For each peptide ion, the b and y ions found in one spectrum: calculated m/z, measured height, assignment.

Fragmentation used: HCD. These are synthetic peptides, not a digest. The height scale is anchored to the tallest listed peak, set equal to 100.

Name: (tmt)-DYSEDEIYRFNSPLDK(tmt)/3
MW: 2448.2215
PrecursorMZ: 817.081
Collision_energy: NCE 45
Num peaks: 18
345.197 82 b1
376.276 100 y1
491.303 24 y2
508.260 26 b2
595.292 22 b3
604.387 13 y3
700.830 3 b9++
701.440 28 y4
724.335 23 b4
788.472 10 y5
805.941 4 y11++
831.386 5 b11++
839.362 98 b5
902.514 7 y6
968.405 90 b6
1049.583 5 y7
1081.489 24 b7
1244.552 5 b8

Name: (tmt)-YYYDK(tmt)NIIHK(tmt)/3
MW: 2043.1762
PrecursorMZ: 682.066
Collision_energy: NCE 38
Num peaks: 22
257.171 12 y2++
376.276 100 y1
393.234 43 b1
513.335 98 y2
556.297 21 b2
596.326 11 b5++
605.905 73 y6++
626.419 45 y3
653.348 62 b6++
663.419 10 y7++
709.890 52 b7++
719.360 10 b3
739.503 13 y4
744.951 15 y8++
766.432 38 b8++
826.482 26 y9++
834.387 55 b4
834.961 11 b9++
853.546 11 y5
1305.688 5 b6
1418.772 6 b7
1531.856 4 b8

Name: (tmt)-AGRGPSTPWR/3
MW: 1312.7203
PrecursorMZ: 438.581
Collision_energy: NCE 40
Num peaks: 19
175.119 100 y1
229.629 8 y3++
257.669 16 b3++
286.179 8 b4++
301.207 16 b1
358.229 15 b2
361.198 11 y2
372.195 4 y6++
378.222 14 b6++
428.746 33 b7++
458.251 47 y3
477.272 3 b8++
507.267 2 y9++
514.330 2 b3
559.299 11 y4
646.331 22 y5
743.383 12 y6
800.405 22 y7
956.506 4 y8

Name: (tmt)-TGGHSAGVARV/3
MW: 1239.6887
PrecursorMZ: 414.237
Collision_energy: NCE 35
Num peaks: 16
274.187 1 y2
291.664 35 b4++
331.218 2 b1
335.180 19 b5++
345.224 7 y3
370.698 2 b6++
388.239 10 b2
399.209 8 b7++
444.293 3 y4
445.261 100 b3
448.743 1 b8++
501.314 32 y5
572.352 25 y6
582.320 5 b4
659.383 29 y7
669.352 2 b5

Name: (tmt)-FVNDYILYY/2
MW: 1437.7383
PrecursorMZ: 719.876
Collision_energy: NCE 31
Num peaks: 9
182.081 5 y1
345.145 22 y2
377.239 3 b1
476.307 4 b2
590.350 3 b3
705.377 62 b4
868.440 100 b5
981.524 95 b6
1094.608 47 b7

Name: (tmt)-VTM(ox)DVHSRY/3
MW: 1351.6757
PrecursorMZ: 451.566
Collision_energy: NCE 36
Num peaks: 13
182.081 3 y1
281.640 72 y4++
329.239 28 b1
331.174 18 y5++
338.182 6 y2
425.214 90 y3
430.286 38 b2
562.273 100 y4
577.322 9 b3
661.342 16 y5
692.349 40 b4
776.369 10 y6
791.417 4 b5

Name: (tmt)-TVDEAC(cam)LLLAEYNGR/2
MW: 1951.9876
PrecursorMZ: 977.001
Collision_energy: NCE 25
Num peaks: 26
175.119 9 y1
232.140 10 y2
331.218 30 b1
346.183 6 y3
430.286 23 b2
509.247 32 y4
545.313 100 b3
638.289 11 y5
674.356 27 b4
709.326 22 y6
745.393 17 b5
822.410 20 y7
905.424 15 b6
935.495 13 y8
1018.508 22 b7
1048.579 10 y9
1131.592 29 b8
1208.609 12 y10
1244.676 20 b9
1279.646 18 y11
1315.713 13 b10
1408.689 50 y12
1444.755 16 b11
1523.716 15 y13
1622.784 8 y14
1778.883 2 b14

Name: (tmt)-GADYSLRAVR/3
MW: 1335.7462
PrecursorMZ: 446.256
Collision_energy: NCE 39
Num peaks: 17
175.119 43 y1
251.166 2 y4++
274.187 5 y2
287.192 5 b1
307.708 4 y5++
345.224 20 y3
351.224 4 y6++
358.229 14 b2
432.756 64 y7++
473.256 100 b3
490.270 2 y8++
496.772 9 b7++
525.788 2 y9++
532.290 4 b8++
636.319 14 b4
723.351 10 b5
836.435 1 b6

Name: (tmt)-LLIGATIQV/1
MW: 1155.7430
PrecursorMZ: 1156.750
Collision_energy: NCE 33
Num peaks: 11
246.145 6 y2
343.254 54 b1
359.229 1 y3
456.338 100 b2
569.422 75 b3
626.444 51 b4
697.481 56 b5
701.419 2 y7
798.529 93 b6
911.613 38 b7
1039.671 25 b8

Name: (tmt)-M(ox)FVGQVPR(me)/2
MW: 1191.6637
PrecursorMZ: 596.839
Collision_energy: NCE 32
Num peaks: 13
189.135 100 y1
286.187 86 y2
377.206 77 b1
385.256 16 y3
513.314 8 y4
524.274 25 b2
570.336 64 y5
623.342 27 b3
669.404 38 y6
680.364 9 b4
808.422 48 b5
816.473 61 y7
907.491 54 b6

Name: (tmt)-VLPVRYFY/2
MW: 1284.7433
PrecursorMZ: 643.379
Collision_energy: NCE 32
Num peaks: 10
182.081 15 y1
329.150 30 y2
329.239 65 b1
397.776 48 b5++
442.323 100 b2
479.308 22 b6++
552.842 36 b7++
638.444 28 b4
844.435 81 y6
957.519 81 y7

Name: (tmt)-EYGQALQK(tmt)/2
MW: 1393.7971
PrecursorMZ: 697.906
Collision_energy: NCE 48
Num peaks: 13
359.213 100 b1
376.276 35 y1
504.334 20 y2
522.276 24 b2
579.298 32 b3
617.418 10 y3
688.456 6 y4
707.356 49 b4
778.393 19 b5
816.514 1 y5
873.536 1 y6
891.477 4 b6
1019.536 1 b7

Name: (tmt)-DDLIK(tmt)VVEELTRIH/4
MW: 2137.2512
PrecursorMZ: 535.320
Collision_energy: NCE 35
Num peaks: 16
156.077 10 y1
460.224 11 b2
522.329 100 b5++
526.310 17 y4
571.863 53 b6++
573.308 28 b3
621.397 11 b7++
624.040 14 b12+++
639.394 12 y5
661.735 3 b13+++
685.918 14 b8++
726.940 9 y10++
750.440 13 b9++
768.436 15 y6
897.479 23 y7
996.547 7 y8